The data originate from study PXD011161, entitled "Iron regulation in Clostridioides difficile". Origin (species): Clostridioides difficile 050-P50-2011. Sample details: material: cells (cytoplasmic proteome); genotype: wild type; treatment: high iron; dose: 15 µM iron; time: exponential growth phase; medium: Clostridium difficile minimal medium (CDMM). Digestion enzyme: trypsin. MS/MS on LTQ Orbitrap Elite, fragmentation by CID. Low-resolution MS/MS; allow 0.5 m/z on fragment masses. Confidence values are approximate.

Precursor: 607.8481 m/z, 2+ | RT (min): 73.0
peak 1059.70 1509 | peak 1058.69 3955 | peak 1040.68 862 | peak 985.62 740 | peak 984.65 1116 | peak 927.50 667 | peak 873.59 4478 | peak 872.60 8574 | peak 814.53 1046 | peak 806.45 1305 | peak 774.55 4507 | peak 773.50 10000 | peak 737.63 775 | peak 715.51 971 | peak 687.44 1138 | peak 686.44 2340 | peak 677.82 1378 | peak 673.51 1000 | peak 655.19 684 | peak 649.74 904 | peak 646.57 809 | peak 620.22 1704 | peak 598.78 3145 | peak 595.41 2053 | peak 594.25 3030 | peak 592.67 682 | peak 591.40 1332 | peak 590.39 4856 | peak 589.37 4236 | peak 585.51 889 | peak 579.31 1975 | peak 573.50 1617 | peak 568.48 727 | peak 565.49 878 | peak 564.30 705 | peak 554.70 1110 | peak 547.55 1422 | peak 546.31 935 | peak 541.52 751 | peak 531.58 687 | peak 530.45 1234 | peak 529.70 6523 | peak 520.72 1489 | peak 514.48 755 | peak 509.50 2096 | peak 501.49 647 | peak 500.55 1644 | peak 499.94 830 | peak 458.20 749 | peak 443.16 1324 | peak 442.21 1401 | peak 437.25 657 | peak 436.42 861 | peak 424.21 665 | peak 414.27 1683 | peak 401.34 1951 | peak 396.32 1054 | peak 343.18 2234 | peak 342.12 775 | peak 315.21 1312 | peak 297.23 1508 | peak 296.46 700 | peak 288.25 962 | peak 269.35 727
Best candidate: GVN[+0.9840]AVSWVLIR
Posterior probability: 95%
Formula: C56H91N15O15
Calculated mass: 1213.6819 Da
Error: -0.2 ppm
Backbone bonds with an ion: 7 of 10
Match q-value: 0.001
Observed mass: 1213.682 Da
Annotated peaks: 288.25 y2 | 315.21 a4 | 343.18 b4 | 401.34 y3 | 414.27 a5 | 424.21 b5-H2O | 442.21 b5 | 500.55 y4 | 501.49 y4 M+1 | 529.70 y9(2+) | 598.78 p-H2O(2+) | 686.44 y5 | 687.44 y5 M+1 | 715.51 b7 | 773.50 y6 | 774.55 y6 M+1 | 814.53 b8 | 872.60 y7 | 873.59 y7 M+1 | 927.50 b9 | 1040.68 b10 or y9-H2O | 1058.69 y9 | 1059.70 y9 M+1